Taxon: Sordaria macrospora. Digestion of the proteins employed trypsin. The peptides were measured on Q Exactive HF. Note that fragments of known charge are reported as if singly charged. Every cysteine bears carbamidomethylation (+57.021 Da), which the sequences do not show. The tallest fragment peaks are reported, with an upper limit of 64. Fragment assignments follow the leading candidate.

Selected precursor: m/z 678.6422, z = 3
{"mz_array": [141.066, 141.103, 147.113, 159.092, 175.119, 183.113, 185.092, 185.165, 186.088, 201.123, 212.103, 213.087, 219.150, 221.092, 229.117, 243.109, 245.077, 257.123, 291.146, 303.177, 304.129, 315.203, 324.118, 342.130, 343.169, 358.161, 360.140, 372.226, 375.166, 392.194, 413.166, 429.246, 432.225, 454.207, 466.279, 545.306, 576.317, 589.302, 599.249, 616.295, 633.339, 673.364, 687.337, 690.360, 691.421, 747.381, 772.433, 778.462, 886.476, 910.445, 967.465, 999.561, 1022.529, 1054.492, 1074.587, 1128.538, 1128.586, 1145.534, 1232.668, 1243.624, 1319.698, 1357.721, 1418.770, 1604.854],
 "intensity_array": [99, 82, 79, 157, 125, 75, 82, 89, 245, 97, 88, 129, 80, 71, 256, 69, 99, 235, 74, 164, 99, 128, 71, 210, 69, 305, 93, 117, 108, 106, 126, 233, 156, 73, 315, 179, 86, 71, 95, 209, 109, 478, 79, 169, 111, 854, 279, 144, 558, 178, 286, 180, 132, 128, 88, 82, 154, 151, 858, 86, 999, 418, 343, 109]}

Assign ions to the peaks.
147.113 is y1, 186.088 is b3, 201.123 is y2-NH3, 212.103 is internal-GGP, 257.123 is b4, 315.203 is y3, 372.226 is y4, 429.246 is y5, 576.317 is y6, 633.339 is y7, 690.360 is y8, 747.381 is y9, 910.445 is y10, 967.465 is y11, 1054.492 is y12

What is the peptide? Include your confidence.
GGAAYGGGFQNSGYGGGFGGPAK
How sure: 99%
Lower-ranked matches: none

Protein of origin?
CCHC-type domain-containing protein (SMACR_05554, A0A8S8ZZ80), residues 101 to 123.

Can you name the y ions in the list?
y1, y3, y4, y5, y6, y7, y8, y9, y10, y11 and y12.